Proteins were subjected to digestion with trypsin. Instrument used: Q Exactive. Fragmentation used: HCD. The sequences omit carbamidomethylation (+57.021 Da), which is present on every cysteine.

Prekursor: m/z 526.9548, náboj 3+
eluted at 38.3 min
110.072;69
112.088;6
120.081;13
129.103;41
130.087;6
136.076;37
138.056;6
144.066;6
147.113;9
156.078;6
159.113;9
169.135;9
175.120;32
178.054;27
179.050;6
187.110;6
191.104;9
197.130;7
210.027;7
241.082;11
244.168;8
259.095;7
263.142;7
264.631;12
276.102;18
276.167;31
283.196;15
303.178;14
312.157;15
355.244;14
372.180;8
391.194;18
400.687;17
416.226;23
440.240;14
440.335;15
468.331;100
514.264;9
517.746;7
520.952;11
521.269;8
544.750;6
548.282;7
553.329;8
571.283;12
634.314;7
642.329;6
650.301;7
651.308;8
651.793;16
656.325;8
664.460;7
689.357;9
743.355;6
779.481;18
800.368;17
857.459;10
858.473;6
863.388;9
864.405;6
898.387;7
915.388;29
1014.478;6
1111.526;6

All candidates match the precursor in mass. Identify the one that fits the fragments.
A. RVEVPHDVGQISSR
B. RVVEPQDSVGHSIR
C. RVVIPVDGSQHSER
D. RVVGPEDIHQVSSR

C, RVVIPVDGSQHSER.

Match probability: 99%
Fragment matches:
ion	m/z
y1	175.120
y3	391.194
y4^2+	264.631
y6	743.355
y6^2+	372.180
y7	800.368
y7^2+	400.687
y8	915.388
y9	1014.478
y10	1111.526
b3	355.244
b4	468.331
b5^2+	283.196
b6	664.460
b7	779.481
a4	440.335
p-H2O^3+	520.952
p-NH3^3+	521.269
int. PV-CO	169.135
int. PV	197.130
int. PVD	312.157
imm(H)	110.072
imm(R-NH3)	112.088